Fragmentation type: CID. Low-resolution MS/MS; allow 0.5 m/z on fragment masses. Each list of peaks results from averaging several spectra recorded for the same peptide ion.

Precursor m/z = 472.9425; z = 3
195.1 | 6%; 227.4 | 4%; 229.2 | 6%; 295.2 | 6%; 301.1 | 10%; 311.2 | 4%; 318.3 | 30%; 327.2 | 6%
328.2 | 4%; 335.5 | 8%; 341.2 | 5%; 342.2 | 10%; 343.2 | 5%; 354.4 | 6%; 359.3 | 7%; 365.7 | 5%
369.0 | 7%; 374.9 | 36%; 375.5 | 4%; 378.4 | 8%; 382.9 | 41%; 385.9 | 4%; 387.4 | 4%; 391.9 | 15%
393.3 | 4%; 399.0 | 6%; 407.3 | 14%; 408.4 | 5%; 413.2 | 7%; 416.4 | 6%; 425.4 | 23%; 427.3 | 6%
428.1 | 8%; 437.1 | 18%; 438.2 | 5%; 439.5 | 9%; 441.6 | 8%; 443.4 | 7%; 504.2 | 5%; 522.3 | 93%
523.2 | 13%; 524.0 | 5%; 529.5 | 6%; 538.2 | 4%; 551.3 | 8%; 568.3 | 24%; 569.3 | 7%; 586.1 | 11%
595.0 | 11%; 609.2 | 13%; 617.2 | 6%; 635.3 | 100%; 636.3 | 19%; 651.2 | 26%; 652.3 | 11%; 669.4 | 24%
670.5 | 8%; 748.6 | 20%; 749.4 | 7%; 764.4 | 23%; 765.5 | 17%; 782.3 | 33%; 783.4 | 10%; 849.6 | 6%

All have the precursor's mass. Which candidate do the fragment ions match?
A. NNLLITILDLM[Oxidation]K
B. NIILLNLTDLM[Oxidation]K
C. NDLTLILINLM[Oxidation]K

Chosen: A (NNLLITILDLM[Oxidation]K).

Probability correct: 99%
Explained peaks:
mz,ion
407.3,y3
522.3,y4
635.3,y5
318.3,y5^2+
748.6,y6
374.9,y6^2+
849.6,y7
425.4,y7^2+
595.0,y10^2+
229.2,b2
342.2,b3
568.3,b5
669.4,b6
782.3,b7
391.9,b7^2+
586.1,y10-18^2+
551.3,b5-17
764.4,b7-18
382.9,b7-18^2+
439.5,b8-18^2+
408.4,y3 M+1
523.2,y4 M+1
569.3,b5 M+1
636.3,y5 M+1
670.5,b6 M+1
749.4,y6 M+1
783.4,b7 M+1